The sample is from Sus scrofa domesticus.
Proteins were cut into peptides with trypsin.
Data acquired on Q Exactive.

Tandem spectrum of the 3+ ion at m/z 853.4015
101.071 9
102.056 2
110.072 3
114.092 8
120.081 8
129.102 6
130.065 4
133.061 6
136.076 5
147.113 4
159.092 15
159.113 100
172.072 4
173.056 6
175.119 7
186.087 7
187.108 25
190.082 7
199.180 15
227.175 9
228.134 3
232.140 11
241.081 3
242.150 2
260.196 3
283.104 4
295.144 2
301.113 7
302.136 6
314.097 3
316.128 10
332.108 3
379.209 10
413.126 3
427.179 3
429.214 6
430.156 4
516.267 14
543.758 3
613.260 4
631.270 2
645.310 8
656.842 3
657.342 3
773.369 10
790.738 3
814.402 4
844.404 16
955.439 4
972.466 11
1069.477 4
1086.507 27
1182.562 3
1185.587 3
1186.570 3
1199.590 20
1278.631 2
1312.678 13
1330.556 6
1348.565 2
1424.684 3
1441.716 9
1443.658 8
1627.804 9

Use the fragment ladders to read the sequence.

Precursor (3+) at m/z 853.4015: neutral mass 2557.183 Da.

y series, read from the C-terminus, starting from water plus a proton (19.018):
y1 175.119: +156.101 = R
y2 232.140: +57.021 = G
y3 379.209: +147.069 = F
y4 516.267: +137.058 = H
y5 645.310: +129.043 = E
y6 773.369: +128.059 = Q
y7 844.404: +71.035 = A
y8 972.466: +128.062 = Q
y9 1086.507: +114.041 = N
y10 1199.590: +113.083 = L/I
y11 1312.678: +113.088 = L/I
y12 1441.716: +129.038 = E
y13 1627.804: +186.088 = W
Final y -> MH+: 930.39 = an unread stretch

b series from the N-terminal end, starting value H+ (1.007):
b2 187.108: +186.101 = tentatively S + V, order unknown
b3 302.136: +115.028 = D

From b 302.136, y 1627.804 and the neutral mass: 629.26 = an unread stretch

From these steps alone: (186.101 Da)D(629.26 Da)WELLNQAQEHFGR. I and L are not distinguished.

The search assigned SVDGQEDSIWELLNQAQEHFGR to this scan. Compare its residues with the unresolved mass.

The gap of 186.101 is SV, calculated 186.100.
The gap of 629.26 is GQEDSI, calculated 629.266.
Total: 2557.183 Da calculated, 2557.183 Da from the precursor.

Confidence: 99%
Interpreted peaks: 159.11: a2, 1086.51: y9, 187.11: b2, 1199.59: y10, 844.40: y7, 199.18: int. LL-CO, 159.09: imm W, 516.27: y4, 1312.68: y11, 972.47: y8, 232.14: y2, 773.37: y6, 379.21: y3, 316.13: int. WE, 1627.80: y13, 1441.72: y12, 101.07: imm Q, 227.18: int. LL, 645.31: y5, 120.08: imm F, 175.12: y1, 301.11: int. DGQ, 186.09: int. GQ, 302.14: b3, 429.21: int. IWE, 173.06: int. DG, 814.40: y13²⁺, 430.16: int. DGQE, 955.44: y8-NH3, 1069.48: y9-NH3, 657.34: y11²⁺ 13C, 314.10: int. EDS-H2O, 543.76: y9²⁺, 228.13: int. LN, 332.11: int. EDS, 656.84: y11²⁺, 1424.68: y12-NH3, 110.07: imm H, 1182.56: y10-NH3, 102.06: imm E